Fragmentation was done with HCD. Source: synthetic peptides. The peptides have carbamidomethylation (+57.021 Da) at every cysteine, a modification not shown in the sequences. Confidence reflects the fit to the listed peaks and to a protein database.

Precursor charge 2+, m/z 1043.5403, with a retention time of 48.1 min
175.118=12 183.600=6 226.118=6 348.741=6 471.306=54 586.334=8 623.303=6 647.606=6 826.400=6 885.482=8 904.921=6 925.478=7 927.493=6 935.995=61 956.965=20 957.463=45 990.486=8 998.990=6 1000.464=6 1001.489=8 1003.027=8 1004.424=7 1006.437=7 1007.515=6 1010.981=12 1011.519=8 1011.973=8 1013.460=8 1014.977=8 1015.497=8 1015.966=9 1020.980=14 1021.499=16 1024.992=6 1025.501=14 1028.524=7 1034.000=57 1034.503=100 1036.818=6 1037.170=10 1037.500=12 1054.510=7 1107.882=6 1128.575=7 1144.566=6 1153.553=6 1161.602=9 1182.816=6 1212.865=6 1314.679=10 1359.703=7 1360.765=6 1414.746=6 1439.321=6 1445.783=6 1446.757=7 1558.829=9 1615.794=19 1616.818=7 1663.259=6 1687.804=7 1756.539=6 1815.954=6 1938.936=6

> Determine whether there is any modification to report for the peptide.
No, none to report.

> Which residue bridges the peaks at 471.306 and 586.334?
They sit 115.028 apart, and that matches aspartate (D) (residue mass 115.027).

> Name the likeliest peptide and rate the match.
TNPSQLNAVEFLWDPAKR, very strong

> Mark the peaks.
m/z 936.00: y(16)++
m/z 471.31: y(4)
m/z 1615.79: b(14)
m/z 175.12: y(1)
m/z 1037.50: b(10)-NH3
m/z 1314.68: b(12)
m/z 1161.60: y(9)
m/z 1558.83: y(13)
m/z 885.48: y(7)
m/z 586.33: y(5)
m/z 1054.51: b(10)
m/z 925.48: b(9)
m/z 1144.57: y(9)-NH3
m/z 826.40: b(8)
m/z 927.49: y(16)-NH3++
m/z 623.30: b(6)-H2O